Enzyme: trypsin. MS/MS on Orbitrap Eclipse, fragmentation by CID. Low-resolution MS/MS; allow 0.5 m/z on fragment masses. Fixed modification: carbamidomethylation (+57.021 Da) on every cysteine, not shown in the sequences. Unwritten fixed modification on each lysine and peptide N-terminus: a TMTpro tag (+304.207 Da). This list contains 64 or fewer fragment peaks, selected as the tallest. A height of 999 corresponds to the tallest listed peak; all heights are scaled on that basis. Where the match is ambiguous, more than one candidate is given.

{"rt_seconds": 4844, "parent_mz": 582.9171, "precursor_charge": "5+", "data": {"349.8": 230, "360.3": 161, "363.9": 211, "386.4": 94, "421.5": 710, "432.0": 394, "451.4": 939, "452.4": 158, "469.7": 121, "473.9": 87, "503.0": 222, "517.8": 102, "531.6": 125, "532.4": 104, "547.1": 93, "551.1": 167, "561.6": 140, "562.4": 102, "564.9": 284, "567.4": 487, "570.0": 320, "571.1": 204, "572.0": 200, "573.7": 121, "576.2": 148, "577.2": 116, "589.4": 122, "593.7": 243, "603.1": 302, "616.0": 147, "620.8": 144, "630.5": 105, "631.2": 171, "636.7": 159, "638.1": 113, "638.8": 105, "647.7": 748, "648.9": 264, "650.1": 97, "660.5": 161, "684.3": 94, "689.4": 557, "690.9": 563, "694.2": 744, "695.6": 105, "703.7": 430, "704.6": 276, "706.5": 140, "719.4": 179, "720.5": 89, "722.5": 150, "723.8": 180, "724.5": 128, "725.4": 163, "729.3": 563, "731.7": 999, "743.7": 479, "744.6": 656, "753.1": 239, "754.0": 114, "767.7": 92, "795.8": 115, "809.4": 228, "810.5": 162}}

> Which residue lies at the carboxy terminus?
Lysine, symbol K.

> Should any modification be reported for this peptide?
No, none.

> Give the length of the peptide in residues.
21 amino acid residues.

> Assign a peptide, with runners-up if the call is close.
VQGHDYEAGGSVIHPLNLHMK
Match confidence: 99%

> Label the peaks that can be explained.
- b18^3, 731.7
- y1, 451.4
- b5^2, 421.5
- y16^3, 690.9
- y17^3, 729.3
- b7^2, 567.4
- b11^2, 703.7
- y13^3, 570.0
- b8^2, 603.1
- b12^2, 753.1
- b13^2, 809.4
- b6^2 or y10^3, 503.0
- b4^2, 363.9
- y3, 719.4
- y1 isotope, 452.4
- b3, 589.4
- y3 isotope, 720.5

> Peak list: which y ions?
y1, y3, y13, y16 and y17.